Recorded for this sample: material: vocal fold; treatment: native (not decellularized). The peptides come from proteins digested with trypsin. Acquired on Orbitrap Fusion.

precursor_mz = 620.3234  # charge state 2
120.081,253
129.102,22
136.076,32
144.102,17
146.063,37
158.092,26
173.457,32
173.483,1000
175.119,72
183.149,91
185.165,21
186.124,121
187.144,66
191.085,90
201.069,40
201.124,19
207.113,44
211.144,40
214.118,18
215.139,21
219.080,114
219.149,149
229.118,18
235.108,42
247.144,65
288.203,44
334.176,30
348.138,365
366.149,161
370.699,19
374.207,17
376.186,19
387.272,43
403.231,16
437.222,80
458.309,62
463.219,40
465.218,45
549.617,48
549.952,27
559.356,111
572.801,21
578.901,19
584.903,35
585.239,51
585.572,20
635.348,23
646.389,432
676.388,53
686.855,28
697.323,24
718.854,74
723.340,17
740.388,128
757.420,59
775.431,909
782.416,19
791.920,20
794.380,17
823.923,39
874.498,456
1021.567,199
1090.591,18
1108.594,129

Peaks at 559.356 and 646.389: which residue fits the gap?
Subtraction gives 87.033, which matches the residue mass of serine (S) (87.032).

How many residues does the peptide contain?
It contains 11 residues.

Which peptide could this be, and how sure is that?
MSFVESTAVLR (0.99)

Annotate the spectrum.
Imm-F	120.081
y1-NH3	158.092
y1	175.119
a2	191.085
b2-H2O	201.069
internal VE-CO	201.124
internal SF-CO	207.113
b2	219.080
internal FV-CO	219.149
internal VE	229.118
internal SF	235.108
internal FV	247.144
y2	288.203
internal SFV	334.176
b3-H2O	348.138
b3	366.149
internal FVE	376.186
y3	387.272
a4	437.222
y4	458.309
internal SFVE	463.219
b4	465.218
y5	559.356
y6	646.389
y7-H2O	757.420
y7	775.431
y8	874.498
y9	1021.567
y10-H2O	1090.591
y10	1108.594

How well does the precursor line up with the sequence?
That is an error of -0.5 ppm, since the calculated m/z is 620.3237.

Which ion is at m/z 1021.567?
For m/z 1021.567, the assignment is y9: the last 9 residues (FVESTAVLR), charge 1+.

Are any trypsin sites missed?
Missed sites: 0.

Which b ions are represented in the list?
b2, b3 and b4.